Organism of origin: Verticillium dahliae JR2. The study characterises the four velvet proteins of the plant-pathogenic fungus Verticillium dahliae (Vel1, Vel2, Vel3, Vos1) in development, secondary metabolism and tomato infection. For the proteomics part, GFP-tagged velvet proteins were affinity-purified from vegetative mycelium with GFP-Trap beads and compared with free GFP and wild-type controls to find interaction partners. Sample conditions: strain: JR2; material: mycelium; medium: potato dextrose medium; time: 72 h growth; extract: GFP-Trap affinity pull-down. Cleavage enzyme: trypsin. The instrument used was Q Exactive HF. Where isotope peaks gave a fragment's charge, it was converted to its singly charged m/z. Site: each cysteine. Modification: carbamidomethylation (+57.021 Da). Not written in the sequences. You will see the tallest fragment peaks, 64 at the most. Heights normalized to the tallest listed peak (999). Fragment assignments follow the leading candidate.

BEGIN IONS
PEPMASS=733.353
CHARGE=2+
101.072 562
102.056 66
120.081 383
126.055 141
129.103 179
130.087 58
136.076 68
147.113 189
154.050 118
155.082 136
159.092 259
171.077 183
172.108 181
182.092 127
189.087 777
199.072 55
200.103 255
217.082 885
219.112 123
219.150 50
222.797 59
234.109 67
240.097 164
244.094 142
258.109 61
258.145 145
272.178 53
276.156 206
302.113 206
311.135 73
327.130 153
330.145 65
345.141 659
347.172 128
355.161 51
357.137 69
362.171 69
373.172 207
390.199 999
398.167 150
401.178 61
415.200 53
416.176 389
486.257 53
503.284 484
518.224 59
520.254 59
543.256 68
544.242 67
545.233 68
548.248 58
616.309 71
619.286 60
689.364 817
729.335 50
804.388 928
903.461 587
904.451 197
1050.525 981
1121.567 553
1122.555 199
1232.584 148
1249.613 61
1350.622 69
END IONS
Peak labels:
147.113 y1
276.156 y2
390.199 y3
503.284 y4
689.364 y5
804.388 y6
903.461 y7
1050.525 y8
1121.567 y9
1249.613 y10
217.082 b2
345.141 b3
416.176 b4
129.103 y1-18
130.087 y1-17
258.145 y2-18
373.172 y3-17
486.257 y4-17
1232.584 y10-17
616.309 y10-18^2
199.072 b2-18
327.130 b3-18
398.167 b4-18
545.233 b5-18
189.087 a2
172.108 internal-QA-28
200.103 internal-QA
219.112 internal-AF
240.097 internal-EQ-18
244.094 internal-NE
258.109 internal-EQ
302.113 internal-DW
347.172 internal-QAF
362.171 internal-FVD
415.200 internal-DWI
543.256 internal-WINE
548.248 internal-FVDW
101.072 imm(Q)
102.056 imm(E)
120.081 imm(F)
159.092 imm(W)
Putative peptide: SEQAFVDWINEK [0.99]
Formula: C66H96N16O22; Calculated mass: 1464.6885 Da; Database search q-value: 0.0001; Observed mass: 1464.691 Da; Stretches of unproven order: S1-E2